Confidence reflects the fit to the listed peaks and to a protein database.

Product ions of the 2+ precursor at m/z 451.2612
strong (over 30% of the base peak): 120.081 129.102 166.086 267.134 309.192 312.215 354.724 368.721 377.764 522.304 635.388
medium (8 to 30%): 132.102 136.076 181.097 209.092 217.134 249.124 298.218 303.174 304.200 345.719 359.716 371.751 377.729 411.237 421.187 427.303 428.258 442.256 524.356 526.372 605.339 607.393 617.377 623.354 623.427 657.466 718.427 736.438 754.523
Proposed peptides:
1) [Gln->pyro-Glu]-QPKGKITF: near certain
Modifications: cyclisation to pyroglutamate on the N-terminus; Formula: C43H68N10O11; Bond coverage: 4 of 7; Order not fixed by the main ion series: Q1-P2, K3-K5
Explained peaks:
166.086 y1 +F
267.134 y2 +T
209.092 b2 +[Gln->pyro-Glu]-QP
522.304 b5 +KGK
635.388 b6 +I
736.438 b7 +T
368.721 b7^2
249.124 y2-H2O
617.377 b6-H2O
718.427 b7-H2O
359.716 b7-H2O^2
181.097 a2
309.192 a3
607.393 a6
442.256 p-H2O^2
427.303 int. KGKI
524.356 int. PKGKI
120.081 immonium F

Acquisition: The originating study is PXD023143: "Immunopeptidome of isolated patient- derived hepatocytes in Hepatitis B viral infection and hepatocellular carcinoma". Source organism: Homo sapiens. Experimental condition: extract: HLA-I bound peptides (immunoprecipitation). Was there a digestion step? No, the peptides were measured without protease treatment. Spectra from Orbitrap Fusion Lumos, fragmentation method HCD.